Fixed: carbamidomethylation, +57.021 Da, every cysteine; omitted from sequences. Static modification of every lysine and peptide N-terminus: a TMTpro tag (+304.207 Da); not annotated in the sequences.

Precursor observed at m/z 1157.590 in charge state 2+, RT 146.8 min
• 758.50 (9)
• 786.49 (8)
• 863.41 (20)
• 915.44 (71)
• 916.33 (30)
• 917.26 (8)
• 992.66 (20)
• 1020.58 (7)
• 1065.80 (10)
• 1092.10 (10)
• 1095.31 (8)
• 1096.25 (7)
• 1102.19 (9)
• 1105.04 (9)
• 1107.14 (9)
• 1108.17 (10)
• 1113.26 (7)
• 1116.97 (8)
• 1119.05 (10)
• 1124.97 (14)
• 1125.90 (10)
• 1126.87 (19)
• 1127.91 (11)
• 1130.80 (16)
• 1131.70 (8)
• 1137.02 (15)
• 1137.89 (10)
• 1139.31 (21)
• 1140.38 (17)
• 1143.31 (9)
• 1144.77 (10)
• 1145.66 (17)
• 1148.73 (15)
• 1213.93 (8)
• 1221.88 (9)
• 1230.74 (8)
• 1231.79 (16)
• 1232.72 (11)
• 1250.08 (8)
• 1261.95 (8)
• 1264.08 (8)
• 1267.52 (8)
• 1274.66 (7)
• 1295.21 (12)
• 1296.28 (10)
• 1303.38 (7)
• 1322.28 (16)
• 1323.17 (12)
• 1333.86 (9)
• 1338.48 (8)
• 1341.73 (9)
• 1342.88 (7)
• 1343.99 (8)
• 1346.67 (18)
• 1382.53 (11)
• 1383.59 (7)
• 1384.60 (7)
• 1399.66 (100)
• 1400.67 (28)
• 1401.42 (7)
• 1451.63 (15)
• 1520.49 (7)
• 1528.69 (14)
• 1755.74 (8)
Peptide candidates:
* TH[+15.9949]NLEPYFESFINNLR - 40%
Neutral mass: 2313.165 Da
What each peak is:
• 758.50 (9) <a4 or y6-H2O>
• 786.49 (8) <b4>
• 863.41 (20) <y7>
• 915.44 (71) <b5>
• 916.33 (30) <b5 M+1>
• 917.26 (8) <?>
• 992.66 (20) <?>
• 1020.58 (7) <?>
• 1065.80 (10) <?>
• 1092.10 (10) <?>
• 1095.31 (8) <?>
• 1096.25 (7) <?>
• 1102.19 (9) <?>
• 1105.04 (9) <?>
• 1107.14 (9) <?>
• 1108.17 (10) <?>
• 1113.26 (7) <?>
• 1116.97 (8) <?>
• 1119.05 (10) <?>
• 1124.97 (14) <?>
• 1125.90 (10) <?>
• 1126.87 (19) <?>
• 1127.91 (11) <?>
• 1130.80 (16) <?>
• 1131.70 (8) <?>
• 1137.02 (15) <?>
• 1137.89 (10) <?>
• 1139.31 (21) <?>
• 1140.38 (17) <?>
• 1143.31 (9) <?>
• 1144.77 (10) <?>
• 1145.66 (17) <?>
• 1148.73 (15) <prec-H2O++>
• 1213.93 (8) <?>
• 1221.88 (9) <?>
• 1230.74 (8) <?>
• 1231.79 (16) <?>
• 1232.72 (11) <?>
• 1250.08 (8) <?>
• 1261.95 (8) <?>
• 1264.08 (8) <?>
• 1267.52 (8) <?>
• 1274.66 (7) <?>
• 1295.21 (12) <?>
• 1296.28 (10) <?>
• 1303.38 (7) <?>
• 1322.28 (16) <?>
• 1323.17 (12) <?>
• 1333.86 (9) <?>
• 1338.48 (8) <?>
• 1341.73 (9) <?>
• 1342.88 (7) <?>
• 1343.99 (8) <?>
• 1346.67 (18) <?>
• 1382.53 (11) <?>
• 1383.59 (7) <?>
• 1384.60 (7) <?>
• 1399.66 (100) <y11>
• 1400.67 (28) <y11 M+1>
• 1401.42 (7) <?>
• 1451.63 (15) <b9>
• 1520.49 (7) <?>
• 1528.69 (14) <y12>
• 1755.74 (8) <y14>

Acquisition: The sample comes from Homo sapiens. The sample: strain: HEK293A; material: cells; extract: streptavidin pulldown of biotinylated proteins; multiplexed conditions: Galphaq(Q209L)-TurboID, Galphaq(wild type)-TurboID, TurboID-CaaX control. The proteins underwent trypsin digestion. Fragmentation: CID; instrument: Orbitrap Fusion. MS2 resolution: low (0.5 m/z tolerance).